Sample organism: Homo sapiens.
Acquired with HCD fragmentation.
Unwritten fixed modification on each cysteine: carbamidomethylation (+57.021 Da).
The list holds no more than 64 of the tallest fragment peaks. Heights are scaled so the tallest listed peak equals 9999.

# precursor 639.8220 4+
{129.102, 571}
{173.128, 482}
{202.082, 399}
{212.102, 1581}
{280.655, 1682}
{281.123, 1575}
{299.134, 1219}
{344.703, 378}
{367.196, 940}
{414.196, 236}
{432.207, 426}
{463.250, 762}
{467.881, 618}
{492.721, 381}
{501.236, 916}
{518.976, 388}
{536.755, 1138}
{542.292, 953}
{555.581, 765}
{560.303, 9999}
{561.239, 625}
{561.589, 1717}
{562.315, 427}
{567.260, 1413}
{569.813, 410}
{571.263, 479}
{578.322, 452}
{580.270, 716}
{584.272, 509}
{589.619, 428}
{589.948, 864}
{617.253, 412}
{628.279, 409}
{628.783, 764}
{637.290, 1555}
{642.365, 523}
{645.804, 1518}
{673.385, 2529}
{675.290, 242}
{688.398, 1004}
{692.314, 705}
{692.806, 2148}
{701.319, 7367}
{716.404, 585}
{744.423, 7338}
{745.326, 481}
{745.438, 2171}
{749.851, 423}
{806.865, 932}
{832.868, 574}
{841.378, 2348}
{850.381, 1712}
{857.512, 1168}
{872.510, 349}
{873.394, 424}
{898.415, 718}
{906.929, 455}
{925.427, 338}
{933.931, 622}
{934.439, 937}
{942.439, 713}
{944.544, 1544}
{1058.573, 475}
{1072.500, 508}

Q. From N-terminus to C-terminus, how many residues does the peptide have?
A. The peptide has 24 residues.

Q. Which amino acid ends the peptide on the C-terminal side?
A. K, lysine.

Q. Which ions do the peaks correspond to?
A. 463.25 y5, 560.30 y6 +P, 280.66 y6^2+, 673.39 y7 +L, 744.42 y8 +A, 857.51 y9 +I, 944.54 y10 +S, 1058.57 y11 +N, 578.32 y12^2+ +P, 873.39 b7, 501.24 b8^2+ +Q, 1072.50 b9 +A, 536.76 b9^2+, 580.27 b10^2+ +S, 637.29 b11^2+ +N, 701.32 b12^2+ +Q, 467.88 b12^3+, 749.85 b13^2+ +P, 806.87 b14^2+ +N, 850.38 b15^2+ +S, 567.26 b15^3+, 906.93 b16^2+ +I, 942.44 b17^2+ +A, 129.10 y1-H2O, 542.29 y6-H2O, 569.81 y12-NH3^2+, 492.72 b8-NH3^2+, 571.26 b10-H2O^2+, 628.28 b11-H2O^2+, 628.78 b11-NH3^2+, 692.31 b12-H2O^2+, 692.81 b12-NH3^2+, 841.38 b15-H2O^2+, 898.42 b16-NH3^2+, 933.93 b17-NH3^2+, 202.08 int SN, 212.10 int PN, 281.12 int PNS-H2O, 299.13 int PNS, 414.20 int PGTSA, 934.44 b17-NH3^2+ isotope

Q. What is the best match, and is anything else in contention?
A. KSREEDQQASNQPNSIALPGTSAK
Estimated probability: 99%

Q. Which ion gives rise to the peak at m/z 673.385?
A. m/z 673.385 represents y7, namely the last 7 residues (LPGTSAK), charge 1+.

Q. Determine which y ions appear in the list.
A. y5, y6, y7, y8, y9, y10, y11 and y12.

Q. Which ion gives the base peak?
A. The peak at m/z 560.303 belongs to y6, i.e. the last 6 residues (PGTSAK), charge 1+.